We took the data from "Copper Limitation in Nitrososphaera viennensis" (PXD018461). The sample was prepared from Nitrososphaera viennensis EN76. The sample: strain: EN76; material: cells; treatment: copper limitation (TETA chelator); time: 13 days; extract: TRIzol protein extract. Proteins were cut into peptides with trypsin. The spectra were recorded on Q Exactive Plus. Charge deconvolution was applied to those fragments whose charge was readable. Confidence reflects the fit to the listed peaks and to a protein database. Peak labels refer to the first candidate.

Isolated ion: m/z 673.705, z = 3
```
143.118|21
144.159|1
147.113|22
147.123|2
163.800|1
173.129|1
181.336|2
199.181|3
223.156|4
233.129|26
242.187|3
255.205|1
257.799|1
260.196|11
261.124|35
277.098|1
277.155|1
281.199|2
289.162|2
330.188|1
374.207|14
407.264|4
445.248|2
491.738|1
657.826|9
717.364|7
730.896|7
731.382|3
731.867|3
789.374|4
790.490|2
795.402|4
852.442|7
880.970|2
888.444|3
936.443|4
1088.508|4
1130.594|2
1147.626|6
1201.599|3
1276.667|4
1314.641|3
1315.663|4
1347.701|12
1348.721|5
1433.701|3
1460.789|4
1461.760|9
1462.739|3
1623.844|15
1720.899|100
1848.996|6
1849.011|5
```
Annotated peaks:
- y14, 1720.899
- internal-PY, 261.124
- internal-PY-CO, 233.129
- y1, 147.113
- a2, 143.118
- y13, 1623.844
- internal-PYL, 374.207
- y11, 1347.701
- y2, 260.196
- y12^2, 730.896
- y14-NH3^2, 852.442
- y15, 1848.996
- y9, 1147.626
- y3, 407.264
- y10, 1276.667
- y12, 1460.789
- y2-H2O, 242.187
- b3-H2O, 281.199
- y6, 790.490
- y9-NH3, 1130.594
- internal-YL, 277.155
Ranked matches: {"GIKPYLAENQDRLNFIK": "almost certain"}
Modified residues: none | Chemical formula: C92H147N25O26 | Calculated mass: 2018.0949 Da | Matched intensity: 74% | Bond coverage: 11 of 16 | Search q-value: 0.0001 | Protein: Arginine--tRNA ligase (argS, A0A060HUS6) | Protein positions: 68-84 | Species: Nitrososphaera viennensis